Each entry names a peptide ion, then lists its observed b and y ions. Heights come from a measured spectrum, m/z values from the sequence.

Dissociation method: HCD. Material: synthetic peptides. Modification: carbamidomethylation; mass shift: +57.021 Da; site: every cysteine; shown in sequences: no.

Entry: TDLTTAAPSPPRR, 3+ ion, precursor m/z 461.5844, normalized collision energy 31
m=175.119;h=220 <y1>
m=217.082;h=354 <b2>
m=263.166;h=56 <y4²⁺>
m=306.682;h=12 <y5²⁺>
m=330.166;h=70 <b3>
m=355.209;h=310 <y6²⁺>
m=390.727;h=195 <y7²⁺>
m=426.246;h=302 <y8²⁺>
m=428.273;h=12 <y3>
m=431.214;h=39 <b4>
m=476.770;h=732 <y9²⁺>
m=527.294;h=999 <y10²⁺>
m=583.836;h=625 <y11²⁺>
m=612.358;h=30 <y5>
m=641.349;h=200 <y12²⁺>
m=709.410;h=333 <y6>
m=780.448;h=17 <y7>
m=851.485;h=26 <y8>

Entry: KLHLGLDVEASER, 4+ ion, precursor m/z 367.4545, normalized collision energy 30
m=175.119;h=588 <y1>
m=196.100;h=55 <y3²⁺>
m=231.619;h=26 <y4²⁺>
m=242.186;h=31 <b2>
m=275.179;h=39 <b5²⁺>
m=304.162;h=210 <y2>
m=331.721;h=100 <b6²⁺>
m=379.245;h=99 <b3>
m=389.235;h=919 <b7²⁺>
m=391.194;h=904 <y3>
m=438.769;h=187 <b8²⁺>
m=462.231;h=999 <y4>
m=492.329;h=82 <b4>
m=503.290;h=26 <b9²⁺>
m=549.351;h=103 <b5>
m=591.273;h=117 <y5>
m=613.312;h=51 <y11²⁺>
m=662.435;h=51 <b6>
m=777.462;h=482 <b7>
m=876.530;h=77 <b8>

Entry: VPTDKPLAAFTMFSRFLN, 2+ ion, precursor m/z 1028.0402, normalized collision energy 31
m=133.061;h=15 <y1>
m=197.128;h=227 <b2>
m=298.176;h=169 <b3>
m=413.203;h=440 <b4>
m=541.298;h=917 <b5>
m=549.314;h=37 <y4>
m=636.346;h=71 <y5>
m=638.351;h=64 <b6>
m=751.435;h=97 <b7>
m=757.895;h=40 <y13²⁺>
m=783.415;h=66 <y6>
m=821.942;h=198 <y14²⁺>
m=822.472;h=383 <b8>
m=831.937;h=26 <b15²⁺>
m=879.456;h=58 <y15²⁺>
m=893.509;h=108 <b9>
m=914.455;h=75 <y7>
m=929.980;h=31 <y16²⁺>
m=962.013;h=136 <b17²⁺>
m=978.506;h=311 <y17²⁺>
m=1015.503;h=128 <y8>
m=1040.578;h=39 <b10>
m=1141.625;h=22 <b11>
m=1162.571;h=193 <y9>
m=1233.609;h=245 <y10>
m=1304.646;h=177 <y11>
m=1417.730;h=71 <y12>
m=1419.734;h=32 <b13>
m=1514.782;h=999 <y13>
m=1642.877;h=59 <y14>
m=1858.952;h=31 <y16>

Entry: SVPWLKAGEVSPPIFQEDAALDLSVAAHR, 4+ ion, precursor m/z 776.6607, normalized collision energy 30
m=175.119;h=119 <y1>
m=187.108;h=179 <b2>
m=277.164;h=33 <y5²⁺>
m=312.178;h=56 <y2>
m=320.680;h=19 <y6²⁺>
m=377.222;h=43 <y7²⁺>
m=383.215;h=105 <y3>
m=434.735;h=38 <y8²⁺>
m=454.252;h=197 <y4>
m=484.764;h=142 <b9²⁺>
m=491.277;h=43 <y9²⁺>
m=526.796;h=22 <y10²⁺>
m=534.298;h=32 <b10²⁺>
m=548.278;h=24 <y15³⁺>
m=553.320;h=113 <y5>
m=562.315;h=35 <y11²⁺>
m=583.324;h=41 <b5>
m=618.323;h=59 <y17³⁺>
m=619.828;h=40 <y12²⁺>
m=626.340;h=22 <b12²⁺>
m=640.353;h=243 <y6>
m=650.674;h=999 <y18³⁺>
m=679.685;h=43 <y19³⁺>
m=684.349;h=83 <y13²⁺>
m=748.379;h=104 <y14²⁺>
m=753.437;h=146 <y7>
m=782.456;h=77 <b7>
m=821.913;h=195 <y15²⁺>
m=868.464;h=252 <y8>
m=878.455;h=70 <y16²⁺>
m=878.801;h=34 <y25³⁺>
m=926.981;h=393 <y17²⁺>
m=933.493;h=46 <b17²⁺>
m=968.520;h=390 <b9>
m=973.178;h=140 <y27³⁺>
m=975.508;h=430 <y18²⁺>
m=981.548;h=153 <y9>
m=1019.024;h=54 <y19²⁺>
m=1052.585;h=81 <y10>
m=1068.558;h=33 <y20²⁺>
m=1123.622;h=46 <y11>
m=1154.620;h=73 <b11>
m=1238.649;h=62 <y12>
m=1367.691;h=34 <y13>

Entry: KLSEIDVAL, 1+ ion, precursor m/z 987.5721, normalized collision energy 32
m=203.139;h=29 <y2>
m=242.186;h=120 <b2>
m=329.218;h=94 <b3>
m=458.261;h=221 <b4>
m=571.345;h=477 <b5>
m=686.372;h=999 <b6>
m=785.440;h=717 <b7>
m=856.477;h=539 <b8>

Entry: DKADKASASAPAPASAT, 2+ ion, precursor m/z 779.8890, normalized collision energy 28
m=120.066;h=19 <y1>
m=191.103;h=23 <y2>
m=244.129;h=46 <b2>
m=278.135;h=41 <y3>
m=315.166;h=34 <b3>
m=349.172;h=12 <y4>
m=430.193;h=63 <b4>
m=446.225;h=999 <y5>
m=473.235;h=31 <b10²⁺>
m=517.262;h=40 <y6>
m=521.762;h=32 <b11²⁺>
m=557.280;h=172 <b12²⁺>
m=558.288;h=66 <b5>
m=605.807;h=110 <b13²⁺>
m=614.314;h=389 <y7>
m=629.325;h=63 <b6>
m=641.325;h=219 <b14²⁺>
m=658.328;h=7 <y15²⁺>
m=684.841;h=225 <b15²⁺>
m=685.352;h=178 <y8>
m=716.357;h=68 <b7>
m=720.360;h=266 <b16²⁺>
m=722.376;h=27 <y16²⁺>
m=772.384;h=42 <y9>
m=787.394;h=115 <b8>
m=843.421;h=21 <y10>
m=874.427;h=121 <b9>
m=930.453;h=17 <y11>
m=945.464;h=511 <b10>
m=1001.490;h=13 <y12>
m=1042.516;h=46 <b11>
m=1113.553;h=893 <b12>
m=1129.585;h=23 <y13>
m=1244.612;h=21 <y14>
m=1281.643;h=77 <b14>
m=1315.649;h=31 <y15>
m=1368.675;h=17 <b15>

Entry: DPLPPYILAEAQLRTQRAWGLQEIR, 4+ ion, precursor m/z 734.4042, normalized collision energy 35
m=175.119;h=180 <y1>
m=213.087;h=417 <b2>
m=288.203;h=360 <y2>
m=326.171;h=198 <b3>
m=417.246;h=5 <y3>
m=423.224;h=46 <b4>
m=545.304;h=11 <y4>
m=564.817;h=5 <y9²⁺>
m=609.343;h=70 <y15³⁺>
m=628.847;h=131 <y10²⁺>
m=652.357;h=118 <y16³⁺>
m=676.036;h=95 <y17³⁺>
m=679.370;h=21 <y11²⁺>
m=713.731;h=212 <y18³⁺>
m=751.426;h=174 <y19³⁺>
m=757.421;h=6 <y12²⁺>
m=796.424;h=146 <b7>
m=805.780;h=161 <y20³⁺>
m=838.131;h=635 <y21³⁺>
m=870.482;h=999 <y22³⁺>
m=901.489;h=10 <y7>
m=908.177;h=48 <y23³⁺>
m=909.508;h=9 <b8>
m=913.511;h=21 <y15²⁺>
m=972.526;h=11 <y8>
m=978.032;h=70 <y16²⁺>
m=1013.551;h=18 <y17²⁺>
m=1070.093;h=19 <y18²⁺>
m=1126.635;h=9 <y19²⁺>
m=1208.166;h=8 <y20²⁺>
m=1256.686;h=14 <y10>
m=1256.693;h=14 <y21²⁺>

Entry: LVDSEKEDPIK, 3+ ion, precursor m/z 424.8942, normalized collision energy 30
m=147.113;h=416 <y1>
m=213.160;h=135 <b2>
m=260.197;h=102 <y2>
m=357.250;h=523 <y3>
m=365.211;h=40 <y6²⁺>
m=415.219;h=47 <b4>
m=473.248;h=304 <y8²⁺>
m=530.761;h=999 <y9²⁺>
m=580.296;h=612 <y10²⁺>
m=601.319;h=106 <y5>
m=729.414;h=84 <y6>
m=1013.479;h=45 <b9>

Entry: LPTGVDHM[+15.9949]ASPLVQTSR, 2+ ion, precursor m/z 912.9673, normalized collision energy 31
m=211.144;h=176 <b2>
m=262.151;h=200 <y2>
m=491.257;h=380 <y4>
m=583.309;h=321 <b6>
m=590.326;h=339 <y5>
m=621.817;h=214 <y11²⁺>
m=720.367;h=259 <b7>
m=757.375;h=218 <y14²⁺>
m=800.462;h=999 <y7>
m=856.425;h=631 <y16²⁺>
m=887.495;h=528 <y8>
m=958.532;h=800 <y9>
m=1242.626;h=259 <y11>
m=1334.677;h=224 <b13>

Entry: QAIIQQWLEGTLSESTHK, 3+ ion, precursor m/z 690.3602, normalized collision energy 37
m=147.113;h=405 <y1>
m=200.103;h=386 <b2>
m=284.172;h=489 <y2>
m=313.187;h=422 <b3>
m=385.219;h=222 <y3>
m=472.251;h=371 <y4>
m=554.330;h=117 <b5>
m=601.294;h=259 <y5>
m=682.388;h=228 <b6>
m=688.326;h=999 <y6>
m=801.410;h=328 <y7>
m=902.458;h=192 <y8>
m=959.479;h=756 <y9>
m=1088.522;h=721 <y10>
m=1201.606;h=279 <y11>

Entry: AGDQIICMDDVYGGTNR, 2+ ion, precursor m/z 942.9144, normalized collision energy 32
m=129.066;h=25 <b2>
m=175.119;h=143 <y1>
m=244.093;h=456 <b3>
m=372.151;h=427 <b4>
m=447.231;h=75 <y4>
m=485.235;h=331 <b5>
m=504.252;h=257 <y5>
m=667.316;h=249 <y6>
m=766.384;h=293 <y7>
m=881.411;h=188 <y8>
m=996.438;h=233 <y9>
m=1127.479;h=370 <y10>
m=1287.509;h=999 <y11>
m=1400.593;h=879 <y12>
m=1513.677;h=133 <y13>